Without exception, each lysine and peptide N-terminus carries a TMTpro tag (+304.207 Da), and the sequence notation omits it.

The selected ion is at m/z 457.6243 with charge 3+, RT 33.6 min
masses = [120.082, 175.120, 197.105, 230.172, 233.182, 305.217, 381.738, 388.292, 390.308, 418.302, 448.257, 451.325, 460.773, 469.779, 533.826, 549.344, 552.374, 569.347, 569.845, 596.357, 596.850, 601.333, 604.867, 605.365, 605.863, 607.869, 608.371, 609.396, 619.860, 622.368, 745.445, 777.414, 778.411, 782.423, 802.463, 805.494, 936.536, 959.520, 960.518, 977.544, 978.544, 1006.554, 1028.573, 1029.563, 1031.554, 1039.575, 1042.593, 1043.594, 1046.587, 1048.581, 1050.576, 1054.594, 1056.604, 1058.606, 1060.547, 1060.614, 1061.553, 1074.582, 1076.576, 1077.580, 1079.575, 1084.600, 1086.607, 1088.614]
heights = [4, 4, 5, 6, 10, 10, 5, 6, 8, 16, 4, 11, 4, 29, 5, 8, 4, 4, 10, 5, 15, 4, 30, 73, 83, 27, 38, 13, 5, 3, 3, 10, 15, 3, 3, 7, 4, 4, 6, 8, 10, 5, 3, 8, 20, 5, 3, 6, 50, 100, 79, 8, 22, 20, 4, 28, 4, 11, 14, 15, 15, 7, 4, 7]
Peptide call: LMGRGTK (confidence 0.90)
Elemental formula: C47[13C]14H109N13[15N]4O15S | Monoisotopic mass: 1369.8361 Da | Backbone bonds with an ion: 5 of 6 | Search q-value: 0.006 | Protein: Myelin proteolipid protein (Plp1, P60202) | Protein positions: 270-276 | Taxon: Mus musculus | Residues whose order the peaks leave open: G3-R4
Ions assigned:
418.302 → b1
609.396 → y3
451.325 → y1
305.217 → whole tag
549.344 → b2
390.308 → a1
805.494 → y5-NH3
381.738 → b4(2+)
552.374 → y2
460.773 → b6(2+)
936.536 → y6-NH3
802.463 → b5-NH3
745.445 → b4-NH3

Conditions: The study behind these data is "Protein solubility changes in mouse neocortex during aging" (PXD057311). The sample derives from Mus musculus. The sample: run type: fraction series; material: neocortex; fraction: basic pH fraction 30. The digest was prepared with trypsin. The fragmentation method was HCD, and the measurements were made on Orbitrap Exploris 480.